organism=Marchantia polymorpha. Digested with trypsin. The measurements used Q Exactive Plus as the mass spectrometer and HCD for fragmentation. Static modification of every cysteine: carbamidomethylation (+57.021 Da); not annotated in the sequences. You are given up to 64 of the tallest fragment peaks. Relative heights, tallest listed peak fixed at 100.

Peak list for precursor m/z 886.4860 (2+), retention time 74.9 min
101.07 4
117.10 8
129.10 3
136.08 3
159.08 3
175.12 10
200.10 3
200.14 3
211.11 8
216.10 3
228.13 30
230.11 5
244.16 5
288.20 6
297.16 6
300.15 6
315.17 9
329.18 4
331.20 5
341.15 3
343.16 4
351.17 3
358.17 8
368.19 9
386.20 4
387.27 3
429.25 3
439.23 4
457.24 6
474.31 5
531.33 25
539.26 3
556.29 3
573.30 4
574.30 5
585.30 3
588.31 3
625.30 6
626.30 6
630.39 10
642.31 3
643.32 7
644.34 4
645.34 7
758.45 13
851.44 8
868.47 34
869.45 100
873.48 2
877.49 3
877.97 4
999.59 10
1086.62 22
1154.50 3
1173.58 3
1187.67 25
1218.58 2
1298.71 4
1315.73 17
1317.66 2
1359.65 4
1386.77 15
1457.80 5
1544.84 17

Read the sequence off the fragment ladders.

Precursor (2+) at m/z 886.4860: neutral mass 1770.957 Da.

Reading the y ions from the C-terminus, with water plus a proton (19.018) as the start:
y1 175.12: +156.10 = R
y2 288.20: +113.08 = L/I
y3 387.27: +99.07 = V
y5 531.33: +144.06 = maybe G + S; order not shown
y6 630.39: +99.06 = V
y7 758.45: +128.06 = Q
y9 999.59: +241.14 = maybe L/I + Q; order not shown
y10 1086.62: +87.03 = S
y11 1187.67: +101.05 = T
y12 1315.73: +128.06 = Q
y13 1386.77: +71.04 = A
y14 1457.80: +71.03 = A
y15 1544.84: +87.04 = S
Mass difference, last y ion to MH+: 227.12 = maybe A + R, or L/I + N, or Q + V; order not shown

Take a proton (1.007) as the start and read the b series from the N-terminus:
b2 228.13: +227.12 = maybe A + R, or L/I + N, or Q + V; order not shown
b3 315.17: +87.04 = S
b4 386.20: +71.03 = A
b5 457.24: +71.04 = A
b6 585.30: +128.06 = Q

Putting the steps together: [227.12 Da]SAAQTS[241.14 Da]QV[144.06 Da]VLR. This is not a full sequence. Each L may be isoleucine.

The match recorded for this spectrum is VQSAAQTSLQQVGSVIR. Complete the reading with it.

227.12 = VQ (calculated 227.127)
241.14 = LQ (calculated 241.143)
144.06 = GS (calculated 144.053)
Whole peptide: calculated 1770.959 Da, measured 1770.957.

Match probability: 0.99
Assignments: y1 175.12, y2 288.20, y3 387.27, y5 531.33, y6 630.39, y7 758.45, y9 999.59, y10 1086.62, y11 1187.67, y12 1315.73, y13 1386.77, y14 1457.80, y15 1544.84, b2 228.13, b3 315.17, b4 386.20, b5 457.24, b6 585.30, y12-NH3 1298.71, b2-NH3 211.11, b3-H2O 297.16, b4-H2O 368.19, b5-H2O 439.23, a2 200.14, a5 429.25, precursor-H2O^2 877.49, precursor-NH3^2 877.97, internal SA 159.08, internal AQ 200.10, internal QS 216.10, internal QT 230.11, internal SLQ 329.18, internal QSAA 358.17, imm. Q 101.07